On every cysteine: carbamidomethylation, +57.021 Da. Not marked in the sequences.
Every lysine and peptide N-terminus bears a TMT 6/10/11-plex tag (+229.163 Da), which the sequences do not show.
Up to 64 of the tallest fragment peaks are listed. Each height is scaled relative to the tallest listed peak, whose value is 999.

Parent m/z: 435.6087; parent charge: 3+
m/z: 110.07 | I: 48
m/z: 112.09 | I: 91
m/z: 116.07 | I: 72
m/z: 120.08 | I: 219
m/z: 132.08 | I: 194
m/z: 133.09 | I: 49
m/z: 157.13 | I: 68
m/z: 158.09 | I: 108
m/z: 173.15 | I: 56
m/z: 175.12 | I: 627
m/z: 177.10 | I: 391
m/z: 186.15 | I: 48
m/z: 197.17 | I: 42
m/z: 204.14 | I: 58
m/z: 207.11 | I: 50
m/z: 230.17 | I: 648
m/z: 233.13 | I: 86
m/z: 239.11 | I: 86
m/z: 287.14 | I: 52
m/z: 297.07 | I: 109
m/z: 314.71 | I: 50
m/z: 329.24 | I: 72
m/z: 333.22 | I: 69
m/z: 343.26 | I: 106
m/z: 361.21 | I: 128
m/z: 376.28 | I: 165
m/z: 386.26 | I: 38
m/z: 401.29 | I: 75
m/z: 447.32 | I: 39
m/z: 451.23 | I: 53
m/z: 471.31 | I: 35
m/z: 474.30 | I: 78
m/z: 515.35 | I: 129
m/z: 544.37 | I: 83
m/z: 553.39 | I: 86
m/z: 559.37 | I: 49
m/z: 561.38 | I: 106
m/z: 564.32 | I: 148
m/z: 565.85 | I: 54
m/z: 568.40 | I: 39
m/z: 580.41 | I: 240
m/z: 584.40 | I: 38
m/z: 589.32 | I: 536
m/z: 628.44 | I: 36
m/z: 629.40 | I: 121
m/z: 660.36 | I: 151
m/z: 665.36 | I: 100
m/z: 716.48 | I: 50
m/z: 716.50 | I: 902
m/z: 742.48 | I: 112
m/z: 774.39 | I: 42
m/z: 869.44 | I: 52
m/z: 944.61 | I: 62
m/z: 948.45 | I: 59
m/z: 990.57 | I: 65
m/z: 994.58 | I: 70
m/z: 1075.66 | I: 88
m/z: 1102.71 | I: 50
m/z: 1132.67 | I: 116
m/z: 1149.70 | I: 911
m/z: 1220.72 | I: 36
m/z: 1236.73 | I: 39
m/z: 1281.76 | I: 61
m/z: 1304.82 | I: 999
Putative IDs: {"MLDALKR": "95%"}
Elemental formula: C52[13C]8H107N13[15N]2O14S
Theoretical neutral mass: 1303.8052 Da
Intensity explained: 48%
Protein match: PLP-dependent aminotransferase family protein (H16_A2662, Q0K8C9)
Location: 295-301
Species: Cupriavidus necator
Specificity: one end was not made by the enzyme
Peak labels:
m/z: 110.07 | I: 48 <?>
m/z: 112.09 | I: 91 <Imm-R-NH3>
m/z: 116.07 | I: 72 <?>
m/z: 120.08 | I: 219 <?>
m/z: 132.08 | I: 194 <?>
m/z: 133.09 | I: 49 <?>
m/z: 157.13 | I: 68 <?>
m/z: 158.09 | I: 108 <y1-NH3>
m/z: 173.15 | I: 56 <?>
m/z: 175.12 | I: 627 <y1>
m/z: 177.10 | I: 391 <?>
m/z: 186.15 | I: 48 <?>
m/z: 197.17 | I: 42 <?>
m/z: 204.14 | I: 58 <?>
m/z: 207.11 | I: 50 <?>
m/z: 230.17 | I: 648 <tag ion>
m/z: 233.13 | I: 86 <?>
m/z: 239.11 | I: 86 <?>
m/z: 287.14 | I: 52 <?>
m/z: 297.07 | I: 109 <?>
m/z: 314.71 | I: 50 <?>
m/z: 329.24 | I: 72 <?>
m/z: 333.22 | I: 69 <a1>
m/z: 343.26 | I: 106 <?>
m/z: 361.21 | I: 128 <b1>
m/z: 376.28 | I: 165 <?>
m/z: 386.26 | I: 38 <?>
m/z: 401.29 | I: 75 <?>
m/z: 447.32 | I: 39 <?>
m/z: 451.23 | I: 53 <?>
m/z: 471.31 | I: 35 <?>
m/z: 474.30 | I: 78 <b2>
m/z: 515.35 | I: 129 <y2-NH3>
m/z: 544.37 | I: 83 <?>
m/z: 553.39 | I: 86 <?>
m/z: 559.37 | I: 49 <?>
m/z: 561.38 | I: 106 <?>
m/z: 564.32 | I: 148 <?>
m/z: 565.85 | I: 54 <b6^2>
m/z: 568.40 | I: 39 <?>
m/z: 580.41 | I: 240 <?>
m/z: 584.40 | I: 38 <?>
m/z: 589.32 | I: 536 <b3>
m/z: 628.44 | I: 36 <y3-NH3>
m/z: 629.40 | I: 121 <?>
m/z: 660.36 | I: 151 <b4>
m/z: 665.36 | I: 100 <?>
m/z: 716.48 | I: 50 <?>
m/z: 716.50 | I: 902 <y4>
m/z: 742.48 | I: 112 <?>
m/z: 774.39 | I: 42 <?>
m/z: 869.44 | I: 52 <?>
m/z: 944.61 | I: 62 <y6>
m/z: 948.45 | I: 59 <?>
m/z: 990.57 | I: 65 <?>
m/z: 994.58 | I: 70 <?>
m/z: 1075.66 | I: 88 <?>
m/z: 1102.71 | I: 50 <?>
m/z: 1132.67 | I: 116 <?>
m/z: 1149.70 | I: 911 <?>
m/z: 1220.72 | I: 36 <?>
m/z: 1236.73 | I: 39 <?>
m/z: 1281.76 | I: 61 <?>
m/z: 1304.82 | I: 999 <precursor>

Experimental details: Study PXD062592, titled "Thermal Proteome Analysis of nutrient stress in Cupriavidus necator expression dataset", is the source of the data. The biological source of the sample is Cupriavidus necator H16. Sample details: strain: H16; material: cells. Protease: trypsin. Instrument of acquisition: Q Exactive. The peak lists were processed by MaxQuant, which moves fragments of known charge to their 1+ m/z.